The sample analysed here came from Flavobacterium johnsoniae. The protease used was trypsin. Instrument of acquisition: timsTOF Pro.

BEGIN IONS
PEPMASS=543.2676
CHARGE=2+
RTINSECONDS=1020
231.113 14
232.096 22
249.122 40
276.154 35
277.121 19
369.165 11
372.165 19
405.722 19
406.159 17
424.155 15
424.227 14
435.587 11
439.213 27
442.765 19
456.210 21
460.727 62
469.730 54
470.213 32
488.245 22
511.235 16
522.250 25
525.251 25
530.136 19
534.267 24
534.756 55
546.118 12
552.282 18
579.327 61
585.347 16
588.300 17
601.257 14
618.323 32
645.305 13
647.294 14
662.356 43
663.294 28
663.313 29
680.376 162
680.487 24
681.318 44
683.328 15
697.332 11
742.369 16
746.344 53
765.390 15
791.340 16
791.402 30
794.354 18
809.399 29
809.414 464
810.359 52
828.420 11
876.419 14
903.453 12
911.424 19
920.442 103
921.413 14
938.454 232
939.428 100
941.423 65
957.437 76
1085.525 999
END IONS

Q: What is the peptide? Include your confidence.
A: FEETRFEK, very strong, 99%

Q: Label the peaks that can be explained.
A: 249.122 a2, 276.154 y2, 277.121 b2, 406.159 b3, 460.727 y7-H2O++, 469.730 y7++, 470.213 b7++, 534.267 precursor-H2O++, 534.756 precursor-NH3++, 579.327 y4, 645.305 b5-H2O, 662.356 y5-H2O, 663.313 b5, 680.376 y5, 791.402 y6-H2O, 809.414 y6, 911.424 a7, 920.442 y7-H2O, 921.413 b7-H2O, 938.454 y7, 939.428 b7, 1085.525 precursor

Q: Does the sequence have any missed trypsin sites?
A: The sequence shows 1: after R5.

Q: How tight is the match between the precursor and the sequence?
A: +1.6 ppm, based on a calculated m/z of 543.2667.

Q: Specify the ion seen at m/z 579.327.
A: The peak at m/z 579.327 belongs to y4, i.e. the last 4 residues (RFEK), charge 1+.

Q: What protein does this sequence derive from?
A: Glucosamine-6-phosphate deaminase (nagB, A0A1M5IBR7), residues 43 to 50; it is shared, with other genes numbering 1.